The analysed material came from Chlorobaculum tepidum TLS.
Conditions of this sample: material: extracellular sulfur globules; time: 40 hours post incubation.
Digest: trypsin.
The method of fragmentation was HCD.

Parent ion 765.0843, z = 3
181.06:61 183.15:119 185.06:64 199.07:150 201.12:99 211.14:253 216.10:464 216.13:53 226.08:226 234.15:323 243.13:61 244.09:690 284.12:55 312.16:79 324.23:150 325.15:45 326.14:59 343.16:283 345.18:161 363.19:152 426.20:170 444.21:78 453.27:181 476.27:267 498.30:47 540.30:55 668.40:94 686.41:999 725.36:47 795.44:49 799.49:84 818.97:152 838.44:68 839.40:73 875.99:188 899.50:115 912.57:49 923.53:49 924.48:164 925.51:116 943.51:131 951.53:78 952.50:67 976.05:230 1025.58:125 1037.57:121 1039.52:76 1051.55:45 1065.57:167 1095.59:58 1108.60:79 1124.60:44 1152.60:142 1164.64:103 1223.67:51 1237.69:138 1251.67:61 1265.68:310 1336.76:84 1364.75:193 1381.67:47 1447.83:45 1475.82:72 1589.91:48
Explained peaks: 234.15 y2 | 363.19 y3 | 476.27 y4 | 686.41 y6 | 799.49 y7 | 912.57 y8 | 818.97 y14++ | 875.99 y15++ | 976.05 y17++ | 1025.58 y18++ | 244.09 b2 | 343.16 b3 | 444.21 b4 | 1381.67 b12 | 216.13 y2-H2O | 345.18 y3-H2O | 668.40 y6-H2O | 226.08 b2-H2O | 325.15 b3-H2O | 326.14 b3-NH3 | 426.20 b4-H2O | 216.10 a2 | 183.15 internal-IP-CO | 201.12 internal-VT | 211.14 internal-IP | 243.13 internal-LE | 324.23 internal-LIP | 453.27 internal-PLLE | 540.30 internal-PLLES | 725.36 internal-PVRDEQ
Suggested sequence: NEVTVNPVRDEQLIPLLESK
Estimated confidence: firm, 99%
PTMs: none
Calculated monoisotopic mass: 2292.2325 Da
Mass error: -0.6 ppm
Explained intensity: 65%
Bonds covered: 11 of 19
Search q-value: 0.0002
Order not shown by the fragments: N1-E2, P7-Q12, P15-L16, S19-K20